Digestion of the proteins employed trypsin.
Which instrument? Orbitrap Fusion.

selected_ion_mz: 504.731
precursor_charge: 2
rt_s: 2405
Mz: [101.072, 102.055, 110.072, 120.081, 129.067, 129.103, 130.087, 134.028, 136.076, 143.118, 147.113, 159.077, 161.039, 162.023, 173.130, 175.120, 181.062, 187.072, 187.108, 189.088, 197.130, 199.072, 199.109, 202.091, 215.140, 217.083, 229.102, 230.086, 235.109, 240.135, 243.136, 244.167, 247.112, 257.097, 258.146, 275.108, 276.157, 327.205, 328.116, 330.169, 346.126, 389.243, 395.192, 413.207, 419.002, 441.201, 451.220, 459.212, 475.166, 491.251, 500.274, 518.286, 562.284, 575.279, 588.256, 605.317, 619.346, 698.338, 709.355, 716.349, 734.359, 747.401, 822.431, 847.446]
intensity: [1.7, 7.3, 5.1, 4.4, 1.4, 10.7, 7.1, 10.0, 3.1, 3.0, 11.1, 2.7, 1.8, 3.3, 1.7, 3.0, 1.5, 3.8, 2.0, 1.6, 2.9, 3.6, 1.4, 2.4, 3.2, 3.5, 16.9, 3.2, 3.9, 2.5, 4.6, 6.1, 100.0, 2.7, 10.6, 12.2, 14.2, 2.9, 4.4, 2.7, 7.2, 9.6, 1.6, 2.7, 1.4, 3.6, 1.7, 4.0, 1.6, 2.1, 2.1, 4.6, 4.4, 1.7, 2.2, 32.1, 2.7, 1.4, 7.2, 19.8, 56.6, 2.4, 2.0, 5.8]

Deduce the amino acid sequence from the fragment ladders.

With m/z 504.731 and charge 2+, the precursor has a neutral mass of 1007.447 Da.

y-ion series, C-terminus onward, starting at 19.018 (water plus a proton):
y1 147.113: +128.095 = K
y2 276.157: +129.044 = E
y3 389.243: +113.086 = L/I
y4 518.286: +129.043 = E
y5 605.317: +87.031 = S
y6 734.359: +129.042 = E
y7 847.446: +113.087 = L/I
From the end of the y ladder to the whole peptide (MH+): 161.01 = C(+58.01)

Peptide match C[Carboxymethyl]LESEIEK; calc. mass 1007.448 Da. Note that the steps do not separate L from I.

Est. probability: 99%
Identified fragments: 102.055: immonium E, 129.103: y1-H2O, 130.087: y1-NH3, 134.028: a1, 147.113: y1, 189.088: ES-CO internal, 199.072: ES-H2O internal, 215.140: LE-CO internal, 217.083: ES internal, 243.136: LE internal, 247.112: a2, 257.097: b2-H2O, 258.146: y2-H2O, 275.108: b2, 276.157: y2, 328.116: ESE-H2O internal, 330.169: LES internal, 346.126: ESE internal, 389.243: y3, 459.212: LESE internal, 500.274: y4-H2O, 518.286: y4, 605.317: y5, 716.349: y6-H2O, 734.359: y6, 847.446: y7